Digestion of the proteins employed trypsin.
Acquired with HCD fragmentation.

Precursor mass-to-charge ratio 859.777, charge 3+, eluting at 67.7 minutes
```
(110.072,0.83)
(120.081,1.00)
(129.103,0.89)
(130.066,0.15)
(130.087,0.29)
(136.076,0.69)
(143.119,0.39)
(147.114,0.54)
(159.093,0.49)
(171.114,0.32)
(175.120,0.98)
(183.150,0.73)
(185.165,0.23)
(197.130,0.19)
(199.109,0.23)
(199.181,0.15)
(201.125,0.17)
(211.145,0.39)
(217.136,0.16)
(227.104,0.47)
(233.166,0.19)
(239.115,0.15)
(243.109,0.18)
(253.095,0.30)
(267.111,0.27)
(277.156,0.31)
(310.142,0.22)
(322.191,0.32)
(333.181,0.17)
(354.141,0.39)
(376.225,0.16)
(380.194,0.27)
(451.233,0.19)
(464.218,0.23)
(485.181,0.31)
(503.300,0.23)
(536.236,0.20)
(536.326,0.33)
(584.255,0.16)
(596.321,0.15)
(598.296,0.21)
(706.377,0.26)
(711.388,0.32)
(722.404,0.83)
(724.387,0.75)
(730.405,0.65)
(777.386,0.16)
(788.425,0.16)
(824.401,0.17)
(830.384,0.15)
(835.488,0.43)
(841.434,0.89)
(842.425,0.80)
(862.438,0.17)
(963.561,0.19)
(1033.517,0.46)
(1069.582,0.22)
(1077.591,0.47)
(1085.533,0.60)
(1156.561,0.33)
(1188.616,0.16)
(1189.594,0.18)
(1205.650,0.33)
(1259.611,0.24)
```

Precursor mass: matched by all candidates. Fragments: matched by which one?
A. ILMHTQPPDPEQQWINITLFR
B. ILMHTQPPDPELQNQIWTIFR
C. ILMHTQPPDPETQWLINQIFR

Select B (ILMHTQPPDPELQNQIWTIFR). Match counts for b and y ions: 7 for A, 11 for B and 6 for C.

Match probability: 0.99
Peak labels: imm. H (110.07), imm. F (120.08), imm. W (159.09), y_1 (175.12), a_2 (199.18), internal PPD (310.14), y_2 (322.19), b_8-NH3^2 (451.23), internal PPDPE (536.24), y_4 (536.33), b_5 (596.32), b_6-H2O (706.38), y_5 (722.40), b_6 (724.39), y_6 (835.49), b_9 (1033.52), y_8 (1077.59), y_9-NH3 (1188.62), y_9 (1205.65), b_11 (1259.61)